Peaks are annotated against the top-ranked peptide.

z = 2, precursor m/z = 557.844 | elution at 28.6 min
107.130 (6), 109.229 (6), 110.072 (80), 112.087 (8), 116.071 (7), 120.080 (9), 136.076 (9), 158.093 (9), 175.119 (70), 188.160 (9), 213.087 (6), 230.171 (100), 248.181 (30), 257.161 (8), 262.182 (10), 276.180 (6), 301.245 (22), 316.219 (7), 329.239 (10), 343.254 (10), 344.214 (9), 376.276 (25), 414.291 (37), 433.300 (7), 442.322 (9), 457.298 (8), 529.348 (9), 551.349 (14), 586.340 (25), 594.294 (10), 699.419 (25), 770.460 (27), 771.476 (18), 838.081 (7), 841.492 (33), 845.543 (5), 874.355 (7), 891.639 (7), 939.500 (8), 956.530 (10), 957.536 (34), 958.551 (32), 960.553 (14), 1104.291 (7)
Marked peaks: 175.12 -> y1; 529.35 -> y5; 771.48 -> y7; 344.21 -> b1; 457.30 -> b2; 586.34 -> b3; 699.42 -> b4; 770.46 -> b5; 841.49 -> b6; 158.09 -> y1-NH3; 257.16 -> y2-NH3; 316.22 -> a1; 112.09 -> R-NH3 immonium; 230.17 -> tag ion
Call: [TMT6plex]-NLELAAVR - firm, 99%
Formula: C46[13C]4H88N13[15N]O14; Intensity explained: 44%; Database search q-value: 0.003; Source protein: Enoyl-[acyl-carrier-protein] reductase, mitochondrial (MECR, Q9BV79); Order taken from the database: none

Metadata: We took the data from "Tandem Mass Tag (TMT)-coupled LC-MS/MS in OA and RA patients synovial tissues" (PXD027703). Organism(s): Homo sapiens. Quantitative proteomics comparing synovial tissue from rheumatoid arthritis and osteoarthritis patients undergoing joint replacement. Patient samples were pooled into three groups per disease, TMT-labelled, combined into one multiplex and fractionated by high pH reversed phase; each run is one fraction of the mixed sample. Sample conditions: run type: fraction series; material: synovial tissue; mixed groups: rheumatoid arthritis pools and osteoarthritis pools; extract: high pH reversed-phase peptide fraction. Proteolysis was carried out with trypsin. The spectra come from Q Exactive, and fragmentation was by HCD.